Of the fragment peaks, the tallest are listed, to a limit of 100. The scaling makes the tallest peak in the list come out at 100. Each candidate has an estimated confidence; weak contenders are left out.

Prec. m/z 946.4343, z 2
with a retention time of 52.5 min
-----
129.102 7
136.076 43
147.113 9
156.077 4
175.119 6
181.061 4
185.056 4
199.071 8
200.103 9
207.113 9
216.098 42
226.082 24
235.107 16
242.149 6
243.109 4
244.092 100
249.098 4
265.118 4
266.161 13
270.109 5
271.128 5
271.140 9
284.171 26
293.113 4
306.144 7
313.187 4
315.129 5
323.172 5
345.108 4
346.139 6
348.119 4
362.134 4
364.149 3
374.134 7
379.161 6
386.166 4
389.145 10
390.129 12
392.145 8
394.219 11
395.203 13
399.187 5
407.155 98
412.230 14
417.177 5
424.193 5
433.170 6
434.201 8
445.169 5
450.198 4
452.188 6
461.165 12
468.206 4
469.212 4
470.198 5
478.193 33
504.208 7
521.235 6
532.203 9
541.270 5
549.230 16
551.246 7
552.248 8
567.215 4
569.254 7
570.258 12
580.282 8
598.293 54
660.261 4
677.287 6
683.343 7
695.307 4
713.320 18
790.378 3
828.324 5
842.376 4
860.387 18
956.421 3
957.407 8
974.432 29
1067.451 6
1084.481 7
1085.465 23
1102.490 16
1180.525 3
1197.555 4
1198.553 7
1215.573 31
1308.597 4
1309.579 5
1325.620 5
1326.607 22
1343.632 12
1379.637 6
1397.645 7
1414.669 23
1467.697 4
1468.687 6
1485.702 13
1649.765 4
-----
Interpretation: NEYAAQLQNFN[Deamidated]GEQHK
Posterior probability: 99%
Modified residues: deamidation on N11 | Monoisotopic mass: 1890.8497 Da | Mass error: +2.3 ppm | Bond coverage: 14 of 15 | Protein: Formin-binding protein 1-like (FNBP1L, Q5T0N5) | Position in protein: 187-202 | Protein's organism: Homo sapiens
Peaks accounted for:
- b2+, 244.09
- b3+, 407.16
- y5+, 598.29
- imm(Y), 136.08
- a2+, 216.10
- b4+, 478.19
- y10+, 1215.57
- y8+, 974.43
- y2+, 284.17
- b2-H2O+, 226.08
- y12+, 1414.67
- y9-NH3+, 1085.47
- y11-NH3+, 1326.61
- y6+, 713.32
- y7+, 860.39
- b5+, 549.23
- int. YA, 235.11
- y9+, 1102.49
- y3+, 412.23
- y3-NH3+, 395.20
- y13+, 1485.70
- y2-H2O+, 266.16
- b4-NH3+, 461.17
- b3-NH3+, 390.13
- y11+, 1343.63
- y3-H2O+, 394.22
- b3-H2O+, 389.15
- int. AQ, 200.10
- b5-NH3+, 532.20
- int. AAQ, 271.14
- y1+, 147.11
- int. YA-CO, 207.11
- int. YAAQ, 434.20
- y5-H2O+, 580.28
- y8-NH3+, 957.41
- y12-NH3+, 1397.65
- int. YAA, 306.14
- y1-H2O+, 129.10
- y10-NH3+, 1198.55
- y9-H2O+, 1084.48
- int. EYA-H2O, 346.14
- int. QL, 242.15
- b6+, 677.29
- a5+, 521.24
- a3+, 379.16
- int. GEQH, 452.19
- y13-NH3+, 1468.69
- int. GEQ, 315.13
- y11-H2O+, 1325.62
- y4+, 541.27
- int. AQL, 313.19
- y10-H2O+, 1197.56
- a4+, 450.20
- y13-H2O+, 1467.70
- b6-NH3+, 660.26
- int. EY, 293.11
- y6-H2O+, 695.31
- int. QN, 243.11
- y7-H2O+, 842.38
- int. EY-CO, 265.12
- b7+, 790.38
- int. EYA, 364.15
- y8-H2O+, 956.42

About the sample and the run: The sample derives from Homo sapiens. The sample: clinical group: histologically normal; time: fetal; material: brain; extract: basic reversed-phase peptide fractionation; method: basic reversed-phase fractionation, LTQ Orbitrap Elite; fraction: 22. Digestion of the proteins employed trypsin. Peptide fragmentation: HCD.